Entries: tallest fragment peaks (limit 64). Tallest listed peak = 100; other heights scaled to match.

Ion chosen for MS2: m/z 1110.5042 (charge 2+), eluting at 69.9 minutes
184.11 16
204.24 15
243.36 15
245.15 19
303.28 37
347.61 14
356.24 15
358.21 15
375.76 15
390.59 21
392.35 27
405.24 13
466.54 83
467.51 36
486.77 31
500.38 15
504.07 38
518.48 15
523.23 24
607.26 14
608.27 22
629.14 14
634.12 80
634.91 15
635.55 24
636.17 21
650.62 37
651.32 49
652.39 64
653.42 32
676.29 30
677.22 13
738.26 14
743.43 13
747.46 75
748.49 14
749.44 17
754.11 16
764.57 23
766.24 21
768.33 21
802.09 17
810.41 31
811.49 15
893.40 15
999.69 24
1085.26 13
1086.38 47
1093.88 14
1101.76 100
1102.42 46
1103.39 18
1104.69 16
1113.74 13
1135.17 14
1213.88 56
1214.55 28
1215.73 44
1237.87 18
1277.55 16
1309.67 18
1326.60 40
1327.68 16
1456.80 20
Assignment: QMDEFIEIQSSTGTWYQ(deam)R
How sure: weak
Also possible: QMDEFIEIQSSTGTWYQR picked at isotope +1 (very weak)
Measured neutral mass: 2218.994 Da
Ions assigned under the best match:
  243.36 b2-NH3
  358.21 b3-NH3
  504.07 b4
  651.32 b5
  747.46 b6-NH3
  748.49 b6-NH3 M+1
  764.57 b6
  893.40 b7
  999.69 y8
  1086.38 y9
  1101.76 parent-H2O(2+)
  1102.42 parent-NH3(2+)
  1214.55 y10
  1309.67 y11-H2O
  1456.80 y12

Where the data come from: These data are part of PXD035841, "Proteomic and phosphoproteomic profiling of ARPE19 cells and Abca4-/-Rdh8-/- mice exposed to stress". Species listed for the study: Homo sapiens and Mus musculus. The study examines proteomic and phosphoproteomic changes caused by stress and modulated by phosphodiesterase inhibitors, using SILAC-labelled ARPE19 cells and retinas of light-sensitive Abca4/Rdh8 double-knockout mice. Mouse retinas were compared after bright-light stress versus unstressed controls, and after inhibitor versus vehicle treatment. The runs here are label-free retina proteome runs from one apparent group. Recorded for this sample: genotype: Abca4-/-Rdh8-/- double knockout; material: retina. Proteins were cut into peptides with trypsin. MS instrument: Orbitrap Fusion Lumos | fragmentation: HCD. Fragment tolerance: 0.5 m/z.